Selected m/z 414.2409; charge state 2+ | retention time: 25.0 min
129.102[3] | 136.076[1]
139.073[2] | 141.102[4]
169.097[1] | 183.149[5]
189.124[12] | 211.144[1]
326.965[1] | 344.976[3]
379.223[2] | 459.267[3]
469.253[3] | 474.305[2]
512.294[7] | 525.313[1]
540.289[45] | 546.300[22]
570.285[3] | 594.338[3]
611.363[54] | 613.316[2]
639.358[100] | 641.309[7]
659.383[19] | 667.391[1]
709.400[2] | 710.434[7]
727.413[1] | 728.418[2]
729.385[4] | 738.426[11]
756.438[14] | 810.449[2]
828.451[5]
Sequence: APLSARAAA
Certainty: 0.99
Modifications: none | Formula: C35H62N12O11 | Mass error: +1.4 ppm | Share of listed intensity explained: 23% | Organism: Homo sapiens | Residues the ladder does not order: A5-A7
Fragment annotation: 459.267 y(5) | 546.300 y(6) | 659.383 y(7) | 756.438 y(8) | 169.097 b(2) | 667.391 b(7) | 738.426 b(8) | 141.102 a(2) | 710.434 a(8) | 525.313 internal PLSAR

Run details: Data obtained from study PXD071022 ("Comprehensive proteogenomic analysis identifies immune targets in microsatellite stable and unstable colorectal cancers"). Organism(s): Homo sapiens. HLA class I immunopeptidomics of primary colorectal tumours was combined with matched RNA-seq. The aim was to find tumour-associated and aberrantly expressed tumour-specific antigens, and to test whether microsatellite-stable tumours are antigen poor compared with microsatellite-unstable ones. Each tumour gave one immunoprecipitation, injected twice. Sample conditions: material: primary tumor tissue (large intestine); clinical group: mucinous adenocarcinoma; extract: HLA class I peptides (W6/32 immunoprecipitation). Enzyme: none (no digestion step). Recorded on Orbitrap Ascend.